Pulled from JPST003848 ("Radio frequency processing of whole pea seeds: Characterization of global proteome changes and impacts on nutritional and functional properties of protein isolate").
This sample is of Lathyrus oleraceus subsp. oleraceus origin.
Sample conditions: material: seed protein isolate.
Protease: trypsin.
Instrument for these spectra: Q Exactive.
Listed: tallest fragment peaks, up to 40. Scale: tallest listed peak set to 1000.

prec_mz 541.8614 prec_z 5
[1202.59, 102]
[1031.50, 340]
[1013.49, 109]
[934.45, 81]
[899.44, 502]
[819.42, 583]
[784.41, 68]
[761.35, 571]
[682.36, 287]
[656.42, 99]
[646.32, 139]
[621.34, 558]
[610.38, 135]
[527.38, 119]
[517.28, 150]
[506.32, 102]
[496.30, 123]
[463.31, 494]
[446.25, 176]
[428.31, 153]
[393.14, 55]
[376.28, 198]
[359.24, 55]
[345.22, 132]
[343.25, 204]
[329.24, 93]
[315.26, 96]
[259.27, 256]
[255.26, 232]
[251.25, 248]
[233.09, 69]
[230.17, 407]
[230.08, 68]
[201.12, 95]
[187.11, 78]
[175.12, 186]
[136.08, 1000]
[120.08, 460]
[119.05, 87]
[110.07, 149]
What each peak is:
y1 +R 175.12
y3 +LA 359.24
y4 +H 496.30
y6 +GE 682.36
y7 +H 819.42
y8 +D 934.45
y9 +P 1031.50
b1 +(+229.16)-I 343.25
b2 +Y 506.32
b3 +D 621.34
b4 +Y 784.41
b5 +D 899.44
y9-H2O 1013.49
a1 315.26
internal-ND 230.08
internal-YND 393.14
imm H 110.07
imm Y 136.08
intact tag 230.17
Proposed peptides:
#1 (+229.16)-IYDYDVYNDLGNPDHGEHLAR (confidence 0.99)
Molecular formula: C117[13C]4H174N31[15N]O39 | Intensity explained: 55% | Backbone bonds with an ion: 12 of 20 | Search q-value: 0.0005 | Precursor neutral mass: 2704.271 Da